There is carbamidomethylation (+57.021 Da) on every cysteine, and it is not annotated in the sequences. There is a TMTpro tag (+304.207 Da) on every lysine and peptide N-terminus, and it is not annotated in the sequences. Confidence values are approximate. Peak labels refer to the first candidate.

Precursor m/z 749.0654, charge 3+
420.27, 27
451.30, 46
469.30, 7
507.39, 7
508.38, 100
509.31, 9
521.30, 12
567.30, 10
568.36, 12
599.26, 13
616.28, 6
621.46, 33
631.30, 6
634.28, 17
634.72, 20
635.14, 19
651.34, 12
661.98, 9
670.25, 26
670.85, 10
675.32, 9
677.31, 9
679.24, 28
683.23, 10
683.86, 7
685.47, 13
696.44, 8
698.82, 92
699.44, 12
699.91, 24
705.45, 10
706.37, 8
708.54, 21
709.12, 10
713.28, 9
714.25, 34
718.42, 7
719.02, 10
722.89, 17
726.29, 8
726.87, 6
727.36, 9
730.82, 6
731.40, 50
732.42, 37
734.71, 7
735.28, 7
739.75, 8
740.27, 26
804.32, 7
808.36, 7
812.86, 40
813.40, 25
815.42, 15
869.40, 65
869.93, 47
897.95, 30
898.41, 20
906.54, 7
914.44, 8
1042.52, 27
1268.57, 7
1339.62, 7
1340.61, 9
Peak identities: y1 +K 451.30, y2 +G 508.38, y3 +I 621.46, y6 +GVE 906.54, y10 1340.61, b5 808.36, b8++ +PEY 599.26, b9 +A 1268.57, b9++ 634.72, b10 +A 1339.62, b10++ 670.25, b11++ +G 698.82, b13++ +VE 812.86, b14++ +I 869.40, b15++ +G 897.95, y2 13C 509.31
Likeliest peptide: TAEDSPEYAAGVEIGK
ID confidence: 90%
Alternative assignments: none found
Monoisotopic mass: 2244.1771 Da | Mass error: -1.2 ppm | Intensity explained: 42% | Backbone bonds with an ion: 9 of 15 | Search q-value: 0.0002 | Neutral mass: 2244.174 Da

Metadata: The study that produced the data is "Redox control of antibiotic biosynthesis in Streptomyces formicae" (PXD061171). Sample organism: Streptomyces formicae. Conditions of this sample: material: whole-cell biomass; medium: SFM agar; time: 5 days growth. Digested with trypsin. Instrument: Orbitrap Eclipse, CID. Fragment m/z values are accurate only to about 0.5.